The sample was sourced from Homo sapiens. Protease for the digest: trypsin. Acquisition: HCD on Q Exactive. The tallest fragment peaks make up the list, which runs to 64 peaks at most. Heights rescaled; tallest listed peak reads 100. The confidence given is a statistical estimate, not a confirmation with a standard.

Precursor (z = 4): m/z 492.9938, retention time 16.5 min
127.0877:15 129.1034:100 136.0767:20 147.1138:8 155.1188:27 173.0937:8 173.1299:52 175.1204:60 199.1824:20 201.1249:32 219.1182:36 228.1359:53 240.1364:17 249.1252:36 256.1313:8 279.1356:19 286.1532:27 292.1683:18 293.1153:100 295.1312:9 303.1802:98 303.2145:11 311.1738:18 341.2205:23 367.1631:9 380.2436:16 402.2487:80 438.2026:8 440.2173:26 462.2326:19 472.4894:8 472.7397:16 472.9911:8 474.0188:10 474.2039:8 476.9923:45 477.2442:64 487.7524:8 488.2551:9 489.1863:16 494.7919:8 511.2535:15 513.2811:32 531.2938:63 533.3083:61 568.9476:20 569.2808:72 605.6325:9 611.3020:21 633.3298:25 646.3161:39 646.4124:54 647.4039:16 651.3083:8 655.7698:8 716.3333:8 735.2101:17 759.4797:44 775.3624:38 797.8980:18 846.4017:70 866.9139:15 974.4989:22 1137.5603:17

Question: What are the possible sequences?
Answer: M(ox)VQEAEKYKAEDEVQR [firm]

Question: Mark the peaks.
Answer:
175.1204  y1
303.1802  y2
402.2487  y3
531.2938  y4
646.3161  y5
775.3624  y6
846.4017  y7
974.4989  y8
487.7524  y8++
1137.5603  y9
569.2808  y9++
633.3298  y10++
797.8980  y13++
286.1532  y2-NH3
513.2811  y4-H2O
311.1738  b3-CH4SO
440.2173  b4-CH4SO
511.2535  b5-CH4SO
219.1182  a2
476.9923  precursor-CH4SO++++
136.0767  imm(Y)
477.2442  precursor-CH4SO++++ iso1
488.2551  y8++ iso1

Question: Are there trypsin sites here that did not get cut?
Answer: 2, after K7 and K9.

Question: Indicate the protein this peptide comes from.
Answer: Heat shock 70 kDa protein 1A (HSPA1A, P0DMV8), residues 518 to 533.